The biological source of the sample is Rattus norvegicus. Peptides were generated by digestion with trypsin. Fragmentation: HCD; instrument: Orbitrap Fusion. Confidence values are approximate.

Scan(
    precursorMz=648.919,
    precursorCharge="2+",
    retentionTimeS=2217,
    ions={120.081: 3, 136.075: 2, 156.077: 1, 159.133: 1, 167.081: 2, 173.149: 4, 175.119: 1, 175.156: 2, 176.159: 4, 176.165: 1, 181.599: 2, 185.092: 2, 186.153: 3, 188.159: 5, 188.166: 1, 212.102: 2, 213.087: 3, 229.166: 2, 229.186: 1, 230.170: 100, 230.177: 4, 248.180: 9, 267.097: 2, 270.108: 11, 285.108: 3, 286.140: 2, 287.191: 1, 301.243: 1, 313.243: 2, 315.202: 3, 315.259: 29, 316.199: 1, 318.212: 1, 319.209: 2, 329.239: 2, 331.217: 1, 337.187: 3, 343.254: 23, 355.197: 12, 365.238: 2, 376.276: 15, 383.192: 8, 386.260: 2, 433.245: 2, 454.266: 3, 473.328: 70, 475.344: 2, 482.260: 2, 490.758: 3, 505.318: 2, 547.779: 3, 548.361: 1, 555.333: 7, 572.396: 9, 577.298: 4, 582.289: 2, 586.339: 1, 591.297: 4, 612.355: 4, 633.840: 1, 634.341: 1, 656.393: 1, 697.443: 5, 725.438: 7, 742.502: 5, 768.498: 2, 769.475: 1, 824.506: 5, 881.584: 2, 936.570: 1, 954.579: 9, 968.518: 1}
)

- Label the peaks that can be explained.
  376.276 is y1 +K(tmt), 473.328 is y2 +P, 572.396 is y3 +V, 742.502 is y5 +GI, 954.579 is y7 +PD, 343.254 is b1 +(tmt)-I, 555.333 is b3 +PD, 612.355 is b4 +G, 725.438 is b5 +I, 824.506 is b6 +V, 936.570 is y7-H2O, 315.259 is a1, 697.443 is a5, 185.092 is int. PD-CO, 213.087 is int. PD, 270.108 is int. PDG, 286.140 is int. DGI, 383.192 is int. PDGI, 482.260 is int. PDGIV, 230.170 is intact tag

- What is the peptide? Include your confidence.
  #1 (tmt)-IPDGIVPK(tmt) | 0.99

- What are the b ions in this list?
  b1, b3, b4, b5 and b6.